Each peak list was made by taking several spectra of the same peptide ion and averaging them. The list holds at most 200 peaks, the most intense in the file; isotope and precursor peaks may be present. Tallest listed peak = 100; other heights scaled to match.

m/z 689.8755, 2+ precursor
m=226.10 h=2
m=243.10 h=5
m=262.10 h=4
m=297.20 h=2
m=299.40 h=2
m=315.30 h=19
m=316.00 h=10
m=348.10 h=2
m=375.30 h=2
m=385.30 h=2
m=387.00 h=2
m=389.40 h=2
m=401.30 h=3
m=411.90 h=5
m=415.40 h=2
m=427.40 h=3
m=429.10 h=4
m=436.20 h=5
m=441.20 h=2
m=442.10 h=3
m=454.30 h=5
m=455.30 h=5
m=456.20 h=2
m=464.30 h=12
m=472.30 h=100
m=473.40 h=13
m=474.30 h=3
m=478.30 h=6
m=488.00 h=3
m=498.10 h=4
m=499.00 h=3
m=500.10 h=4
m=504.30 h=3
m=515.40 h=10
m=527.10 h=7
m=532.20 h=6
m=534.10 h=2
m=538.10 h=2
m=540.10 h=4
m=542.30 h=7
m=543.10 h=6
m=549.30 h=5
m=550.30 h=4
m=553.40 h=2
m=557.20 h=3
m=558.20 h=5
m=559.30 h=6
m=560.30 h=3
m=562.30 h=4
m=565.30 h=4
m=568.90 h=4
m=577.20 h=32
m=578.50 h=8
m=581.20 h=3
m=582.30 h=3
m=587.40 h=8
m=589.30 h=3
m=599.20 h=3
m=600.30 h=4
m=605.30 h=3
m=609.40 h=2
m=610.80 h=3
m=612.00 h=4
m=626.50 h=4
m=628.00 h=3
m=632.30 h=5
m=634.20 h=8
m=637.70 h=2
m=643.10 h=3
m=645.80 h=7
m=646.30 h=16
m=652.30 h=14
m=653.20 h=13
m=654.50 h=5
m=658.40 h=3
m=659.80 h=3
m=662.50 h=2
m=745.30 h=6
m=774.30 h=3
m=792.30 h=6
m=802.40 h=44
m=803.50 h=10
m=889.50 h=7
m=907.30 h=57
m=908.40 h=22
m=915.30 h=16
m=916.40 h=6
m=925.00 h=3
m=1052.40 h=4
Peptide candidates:
* VGVAHIGGTDPSLR, confident, 99%
Mods: none
Monoisotopic mass: 1377.7365 Da
Bonds covered: 6 of 13
Assigned peaks:
y4	472.30
b10	907.30
y8	802.40
b6	577.20
b10+i	908.40
y9	915.30
y4+i	473.40
b5	464.30
y8+i	803.50
b7	634.20
y9+i	916.40
b9	792.30
y7	745.30
b6-18	559.30
a6	549.30
a5	436.20
y10	1052.40
b9-18	774.30

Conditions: Organism(s): Schizosaccharomyces pombe. Fragmentation = CID. Low-resolution MS/MS; allow 0.5 m/z on fragment masses.